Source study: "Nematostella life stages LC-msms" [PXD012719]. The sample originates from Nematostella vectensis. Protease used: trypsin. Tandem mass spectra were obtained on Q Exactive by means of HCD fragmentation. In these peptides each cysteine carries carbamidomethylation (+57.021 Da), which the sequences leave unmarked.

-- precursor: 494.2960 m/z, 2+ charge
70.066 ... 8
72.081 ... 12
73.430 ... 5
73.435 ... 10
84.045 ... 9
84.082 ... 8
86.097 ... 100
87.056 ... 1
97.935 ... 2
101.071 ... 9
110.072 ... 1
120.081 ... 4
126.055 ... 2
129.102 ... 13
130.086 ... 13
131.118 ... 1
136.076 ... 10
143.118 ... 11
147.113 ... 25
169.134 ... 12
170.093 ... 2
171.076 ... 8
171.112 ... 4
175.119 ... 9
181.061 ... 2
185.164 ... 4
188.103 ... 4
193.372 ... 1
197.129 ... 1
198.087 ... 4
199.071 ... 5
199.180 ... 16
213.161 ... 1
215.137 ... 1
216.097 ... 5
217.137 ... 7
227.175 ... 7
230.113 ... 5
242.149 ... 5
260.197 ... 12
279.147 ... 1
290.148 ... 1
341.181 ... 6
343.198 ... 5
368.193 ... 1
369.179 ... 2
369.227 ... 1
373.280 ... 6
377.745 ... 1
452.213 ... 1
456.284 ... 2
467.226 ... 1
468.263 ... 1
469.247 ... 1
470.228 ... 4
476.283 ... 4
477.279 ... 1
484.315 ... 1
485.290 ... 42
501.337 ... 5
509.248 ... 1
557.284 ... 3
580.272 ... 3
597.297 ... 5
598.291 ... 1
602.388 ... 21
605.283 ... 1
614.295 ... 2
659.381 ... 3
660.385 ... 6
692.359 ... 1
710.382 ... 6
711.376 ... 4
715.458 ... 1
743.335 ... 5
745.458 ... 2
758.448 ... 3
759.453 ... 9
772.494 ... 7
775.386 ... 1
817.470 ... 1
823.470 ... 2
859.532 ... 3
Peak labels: y1 (147.113), y2 (260.197), y3 (373.280), y4 (501.337), y5 (602.388), y6 (715.458), y7 (772.494), y8 (859.532), b2 (216.097), y1-H2O (129.102), y1-NH3 (130.086), y4-NH3 (484.315), y7-H2O^2 (377.745), b2-H2O (198.087), b2-NH3 (199.071), b4-H2O (368.193), b4-NH3 (369.179), b5-H2O (469.247), b5-NH3 (470.228), b6-H2O (597.297), b6-NH3 (598.291), b7-H2O (710.382), b7-NH3 (711.376), b8-H2O (823.470), a1 (101.071), a2 (188.103), parent-H2O^2 (485.290), GL-CO internal (143.118), GL internal (171.112), LT-H2O internal (197.129), LL-CO internal (199.180), LT internal (215.137), LL internal (227.175), TQ internal (230.113), QL internal (242.149), LTQ internal (343.198), LTQL internal (456.284), Imm-Q-NH3 (84.045), Imm-K-NH3 (84.082), Imm-L/I (86.097)
Best candidate: QSGLTQLLK
Match confidence: 99%
Modifications: none | Chemical formula: C43H78N12O14 | Mass error: +1.4 ppm | Bonds covered: 8 of 8 | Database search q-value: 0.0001 | Protein: Oligomycin sensitivity conferral protein (NEMVEDRAFT_v1g94346, A7RV43) | Precursor neutral mass: 986.577 Da | Order not shown by the fragments: none